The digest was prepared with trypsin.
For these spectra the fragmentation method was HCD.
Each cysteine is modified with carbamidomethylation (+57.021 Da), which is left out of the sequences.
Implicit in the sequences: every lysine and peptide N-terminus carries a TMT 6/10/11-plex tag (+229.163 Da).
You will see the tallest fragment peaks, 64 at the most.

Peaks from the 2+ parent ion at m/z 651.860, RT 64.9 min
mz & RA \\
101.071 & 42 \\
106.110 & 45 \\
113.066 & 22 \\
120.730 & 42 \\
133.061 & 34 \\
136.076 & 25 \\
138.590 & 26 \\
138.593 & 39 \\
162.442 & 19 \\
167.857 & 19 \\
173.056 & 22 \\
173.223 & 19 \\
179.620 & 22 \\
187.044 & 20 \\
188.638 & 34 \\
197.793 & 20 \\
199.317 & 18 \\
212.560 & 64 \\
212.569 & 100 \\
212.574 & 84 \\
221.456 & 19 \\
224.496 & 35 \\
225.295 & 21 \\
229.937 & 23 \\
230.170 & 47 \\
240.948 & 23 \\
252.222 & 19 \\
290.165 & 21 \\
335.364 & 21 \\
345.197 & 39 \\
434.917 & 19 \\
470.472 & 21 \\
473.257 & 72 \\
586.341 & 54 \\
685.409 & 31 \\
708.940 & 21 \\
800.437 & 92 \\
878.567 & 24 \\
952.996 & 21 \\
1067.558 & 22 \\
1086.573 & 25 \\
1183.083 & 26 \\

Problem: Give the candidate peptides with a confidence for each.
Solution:
1. DQIVDLTVGN (high, 99%)

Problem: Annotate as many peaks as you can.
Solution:
  133.061 y1+
  345.197 b1+
  473.257 b2+
  586.341 b3+
  685.409 b4+
  800.437 b5+
  173.056 y2-NH3+
  101.071 Q immonium
  230.170 tag ion